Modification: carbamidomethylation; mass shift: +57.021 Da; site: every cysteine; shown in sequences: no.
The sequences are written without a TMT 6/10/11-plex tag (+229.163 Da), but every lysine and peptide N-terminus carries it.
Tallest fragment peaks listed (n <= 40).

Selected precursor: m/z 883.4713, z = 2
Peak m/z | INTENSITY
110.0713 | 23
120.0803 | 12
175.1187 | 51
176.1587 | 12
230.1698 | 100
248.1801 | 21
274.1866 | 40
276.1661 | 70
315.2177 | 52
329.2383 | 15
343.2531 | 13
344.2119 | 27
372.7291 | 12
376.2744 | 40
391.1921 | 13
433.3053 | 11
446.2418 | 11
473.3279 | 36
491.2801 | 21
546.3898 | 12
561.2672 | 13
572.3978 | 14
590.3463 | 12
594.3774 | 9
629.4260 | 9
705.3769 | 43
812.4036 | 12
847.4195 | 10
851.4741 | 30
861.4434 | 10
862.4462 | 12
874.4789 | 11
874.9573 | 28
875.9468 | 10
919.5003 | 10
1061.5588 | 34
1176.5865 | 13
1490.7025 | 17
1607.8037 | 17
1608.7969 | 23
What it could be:
1) NFVDTLAASGGTEVR (prob. 0.99)
Chemical formula: C73[13C]4H125N20[15N]O26 | Mass error: +4.0 ppm | Explained intensity: 43% | Backbone bonds with an ion: 7 of 14 | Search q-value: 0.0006 | Stretches of unproven order: T5-L6, A7-E13
Interpreted peaks:
- y1+, 175.1187
- y2+, 274.1866
- y9+, 847.4195
- y11+, 1061.5588
- y12+, 1176.5865
- b1+, 344.2119
- b2+, 491.2801
- b3+, 590.3463
- b4+, 705.3769
- b6+, 919.5003
- prec-NH3++, 874.9573
- Imm-F, 120.0803
- tag ion, 230.1698

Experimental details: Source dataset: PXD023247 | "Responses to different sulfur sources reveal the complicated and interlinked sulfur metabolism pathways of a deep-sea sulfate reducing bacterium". The sample derives from Oceanidesulfovibrio marinus. Cleavage enzyme: trypsin. Instrument: Q Exactive Plus (fragmentation by HCD).